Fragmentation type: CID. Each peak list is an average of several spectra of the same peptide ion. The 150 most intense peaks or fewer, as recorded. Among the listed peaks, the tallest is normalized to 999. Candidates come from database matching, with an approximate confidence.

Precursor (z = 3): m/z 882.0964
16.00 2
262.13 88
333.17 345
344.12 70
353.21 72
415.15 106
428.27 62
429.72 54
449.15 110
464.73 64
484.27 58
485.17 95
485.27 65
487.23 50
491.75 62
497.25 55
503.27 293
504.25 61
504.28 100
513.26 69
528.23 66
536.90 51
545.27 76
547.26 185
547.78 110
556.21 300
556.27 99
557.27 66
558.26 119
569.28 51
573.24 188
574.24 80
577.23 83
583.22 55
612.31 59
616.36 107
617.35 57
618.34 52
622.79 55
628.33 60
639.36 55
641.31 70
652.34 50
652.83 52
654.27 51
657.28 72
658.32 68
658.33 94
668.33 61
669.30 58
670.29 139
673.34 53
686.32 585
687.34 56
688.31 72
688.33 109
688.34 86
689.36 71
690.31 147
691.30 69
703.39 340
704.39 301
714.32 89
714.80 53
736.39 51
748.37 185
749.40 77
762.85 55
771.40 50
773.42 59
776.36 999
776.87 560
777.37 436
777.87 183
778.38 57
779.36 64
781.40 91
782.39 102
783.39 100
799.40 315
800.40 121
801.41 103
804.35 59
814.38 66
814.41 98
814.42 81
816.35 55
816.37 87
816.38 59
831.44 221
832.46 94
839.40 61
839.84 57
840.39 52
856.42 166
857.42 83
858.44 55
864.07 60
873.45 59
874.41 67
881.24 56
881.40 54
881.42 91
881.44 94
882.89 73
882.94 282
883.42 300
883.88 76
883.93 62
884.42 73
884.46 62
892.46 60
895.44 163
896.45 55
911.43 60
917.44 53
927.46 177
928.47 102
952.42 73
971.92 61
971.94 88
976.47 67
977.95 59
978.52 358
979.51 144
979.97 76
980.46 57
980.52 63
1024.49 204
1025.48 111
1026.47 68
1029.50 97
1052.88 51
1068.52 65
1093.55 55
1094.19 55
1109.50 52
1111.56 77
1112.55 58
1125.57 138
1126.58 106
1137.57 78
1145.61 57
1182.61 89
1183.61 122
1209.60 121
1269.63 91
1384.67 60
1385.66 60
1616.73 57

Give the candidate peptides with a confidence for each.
{"QGANMAIIGATTMDSGFFQSLGIADK": 0.99}

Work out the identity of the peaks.
y2 = 262.13, y3 = 333.17, y5 = 503.27, y6 = 616.36, y7 = 703.39, y8 = 831.44, y9 = 978.52, y10 = 1125.57, y11 = 1182.61, y12 = 1269.63, y13 = 1384.67, y15 = 1616.73, y19^2+ = 979.97, y22^2+ = 1137.57, b6 = 573.24, b7 = 686.32, b8 = 799.40, b9 = 856.42, b10 = 927.46, y5-18 = 485.27, y8-17 = 814.42, b5-17 = 485.17, b6-17 = 556.21, b7-18 = 668.33, b7-17 = 669.30, b8-18 = 781.40, b8-17 = 782.39, b9-17 = 839.40, b12-18 = 1111.56, a7 = 658.33, a8 = 771.40, y5 isotope = 504.28, b6 isotope = 574.24, y6 isotope = 617.35, b7 isotope = 687.34, y7 isotope = 704.39, b8-17 isotope = 783.39, b8 isotope = 800.40, b8 2nd isotope = 801.41, y8 isotope = 832.46, b9-17 isotope = 840.39, b9 isotope = 857.42, b9 2nd isotope = 858.44, b10 isotope = 928.47, y9 isotope = 979.51, y19^2+ isotope = 980.46, y9 2nd isotope = 980.52, b12-18 isotope = 1112.55, y10 isotope = 1126.58, y11 isotope = 1183.61, y13 isotope = 1385.66